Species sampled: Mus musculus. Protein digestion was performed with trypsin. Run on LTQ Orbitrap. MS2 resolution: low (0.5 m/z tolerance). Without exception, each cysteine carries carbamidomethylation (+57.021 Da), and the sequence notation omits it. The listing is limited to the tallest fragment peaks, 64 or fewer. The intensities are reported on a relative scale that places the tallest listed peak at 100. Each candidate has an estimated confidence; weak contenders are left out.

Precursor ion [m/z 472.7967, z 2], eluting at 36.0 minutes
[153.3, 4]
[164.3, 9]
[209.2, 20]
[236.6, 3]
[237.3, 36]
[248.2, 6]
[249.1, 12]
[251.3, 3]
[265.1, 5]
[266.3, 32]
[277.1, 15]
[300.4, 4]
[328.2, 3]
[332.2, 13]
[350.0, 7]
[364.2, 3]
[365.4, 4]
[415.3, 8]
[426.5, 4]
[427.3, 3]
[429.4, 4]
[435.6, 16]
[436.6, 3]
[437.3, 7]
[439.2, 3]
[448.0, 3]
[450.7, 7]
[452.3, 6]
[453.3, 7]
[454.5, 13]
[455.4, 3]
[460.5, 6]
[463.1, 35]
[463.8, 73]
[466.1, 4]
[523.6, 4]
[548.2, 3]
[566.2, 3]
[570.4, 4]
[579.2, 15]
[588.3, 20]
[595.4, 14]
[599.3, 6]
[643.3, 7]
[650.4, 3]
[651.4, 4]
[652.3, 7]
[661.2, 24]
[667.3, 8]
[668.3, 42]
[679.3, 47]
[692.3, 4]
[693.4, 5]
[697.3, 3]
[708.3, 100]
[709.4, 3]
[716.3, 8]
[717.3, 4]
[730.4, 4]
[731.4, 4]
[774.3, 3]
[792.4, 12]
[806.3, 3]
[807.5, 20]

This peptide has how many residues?
Peptide length = 8 residues.

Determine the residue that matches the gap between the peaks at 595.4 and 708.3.
The separation is 112.9, consistent with leucine or isoleucine (L/I) at residue mass 113.1.

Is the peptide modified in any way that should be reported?
Yes. Present: a heavy SILAC label on K8.

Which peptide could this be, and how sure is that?
HVILSEIK(+6.02), confident

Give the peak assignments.
209.2 (a2), 237.3 (b2), 248.2 (y2-H2O), 249.1 (y2-NH3), 266.3 (y2), 332.2 (b3-H2O), 463.8 (parent-H2O(2+)), 595.4 (y5), 661.2 (b6-H2O), 679.3 (b6), 708.3 (y6), 709.4 (y6 iso1), 792.4 (b7), 807.5 (y7)

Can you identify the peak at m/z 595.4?
m/z 595.4, ion y5, the last 5 residues (LSEIK), charge 1+.